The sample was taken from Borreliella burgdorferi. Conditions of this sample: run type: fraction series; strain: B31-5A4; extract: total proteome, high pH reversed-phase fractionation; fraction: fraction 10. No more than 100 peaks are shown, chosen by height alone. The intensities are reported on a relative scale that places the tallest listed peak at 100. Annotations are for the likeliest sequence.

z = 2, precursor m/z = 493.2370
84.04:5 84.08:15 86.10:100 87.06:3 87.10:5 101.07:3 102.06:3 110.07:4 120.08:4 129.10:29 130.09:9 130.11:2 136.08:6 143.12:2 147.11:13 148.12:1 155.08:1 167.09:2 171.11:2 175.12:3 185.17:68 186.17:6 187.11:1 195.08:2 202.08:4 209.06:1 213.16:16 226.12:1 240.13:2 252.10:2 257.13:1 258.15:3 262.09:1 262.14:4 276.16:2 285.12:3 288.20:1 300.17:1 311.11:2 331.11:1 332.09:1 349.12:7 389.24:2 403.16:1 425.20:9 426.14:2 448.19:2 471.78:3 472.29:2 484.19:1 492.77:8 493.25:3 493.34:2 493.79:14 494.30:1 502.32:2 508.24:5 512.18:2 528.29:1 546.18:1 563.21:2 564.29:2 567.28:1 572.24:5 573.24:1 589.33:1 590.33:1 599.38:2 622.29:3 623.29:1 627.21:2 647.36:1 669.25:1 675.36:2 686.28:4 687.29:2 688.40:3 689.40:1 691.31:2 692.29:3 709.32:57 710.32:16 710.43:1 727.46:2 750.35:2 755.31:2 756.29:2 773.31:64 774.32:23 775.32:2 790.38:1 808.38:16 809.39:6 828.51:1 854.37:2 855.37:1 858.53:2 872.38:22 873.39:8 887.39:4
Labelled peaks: y1 +K (147.11), y2 +D (262.14), y3 +Y (425.20), y4 +M(ox) (572.24), y5 +N (686.28), y6 +S (773.31), y7 +V (872.38), b2 +IV (213.16), y1-H2O (129.10), y1-NH3 (130.09), y4-CH4SO (508.24), y5-CH4SO (622.29), y5-NH3 (669.25), y6-CH4SO (709.32), y6-H2O (755.31), y6-NH3 (756.29), y7-CH4SO (808.38), y7-H2O (854.37), a2 (185.17), internal VS (187.11), internal SN (202.08), internal NM(ox) (262.09), internal M(ox)Y (311.11), internal SNM(ox)-H2O (331.11), internal SNM(ox) (349.12), internal M(ox)YD (426.14), internal VSNM(ox) (448.19), internal SNM(ox)Y (512.18), K-NH3 immonium (84.08), L/I immonium (86.10), N immonium (87.06), Y immonium (136.08), L/I immonium iso1 (87.10), y1-H2O iso1 (130.11), y1 iso1 (148.12), a2 iso1 (186.17), y4 iso1 (573.24), y5-CH4SO iso1 (623.29), y5 iso1 (687.29), y6-CH4SO iso1 (710.32), y6 iso1 (774.32), y6 iso2 (775.32), y7-CH4SO iso1 (809.39), y7-H2O iso1 (855.37), y7 iso1 (873.39)
Top candidate: IVSNM(ox)YDK (0.99)
PTMs: oxidation on M5
Chemical formula: C42H68N10O15S
Intensity explained: 81%
Observed mass: 984.459 Da